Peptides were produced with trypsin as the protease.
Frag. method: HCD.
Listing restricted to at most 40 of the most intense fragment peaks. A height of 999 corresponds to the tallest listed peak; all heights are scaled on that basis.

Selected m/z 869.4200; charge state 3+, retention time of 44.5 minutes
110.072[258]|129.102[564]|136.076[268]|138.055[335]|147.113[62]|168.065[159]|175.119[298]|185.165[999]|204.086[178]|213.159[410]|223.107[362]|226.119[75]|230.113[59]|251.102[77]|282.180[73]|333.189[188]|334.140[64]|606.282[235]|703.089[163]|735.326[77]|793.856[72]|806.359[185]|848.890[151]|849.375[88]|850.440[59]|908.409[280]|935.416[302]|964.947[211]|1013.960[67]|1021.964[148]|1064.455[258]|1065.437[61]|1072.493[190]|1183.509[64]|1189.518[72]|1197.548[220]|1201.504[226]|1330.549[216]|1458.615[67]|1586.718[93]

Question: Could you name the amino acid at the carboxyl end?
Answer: Arginine, written R.

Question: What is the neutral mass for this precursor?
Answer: By the relation M = (m/z − 1.00728) × 3, M is 2605.238 Da.

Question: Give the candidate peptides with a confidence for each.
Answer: LVSYTNLTQGAKEHEEAESGEGTR - 0.99

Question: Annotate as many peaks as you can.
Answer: 110.072 imm. H | 136.076 imm. Y | 175.119 y1 | 185.165 a2 | 213.159 b2 | 223.107 y4-NH3^2+ | 230.113 internal-TQ | 251.102 internal-SY | 282.180 b3-H2O | 333.189 y3 | 606.282 y6 | 735.326 y7 | 793.856 y15^2+ | 806.359 y8 | 848.890 y16-H2O^2+ | 849.375 y16-NH3^2+ | 908.409 y17^2+ | 935.416 y9 | 964.947 y18^2+ | 1021.964 y19^2+ | 1064.455 y10 | 1072.493 y20^2+ | 1183.509 y11-H2O | 1197.548 y22^2+ | 1201.504 y11 | 1330.549 y12 | 1586.718 y15

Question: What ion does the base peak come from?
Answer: m/z 185.165 = a2; the first 2 residues (LV), charge 1+, minus CO.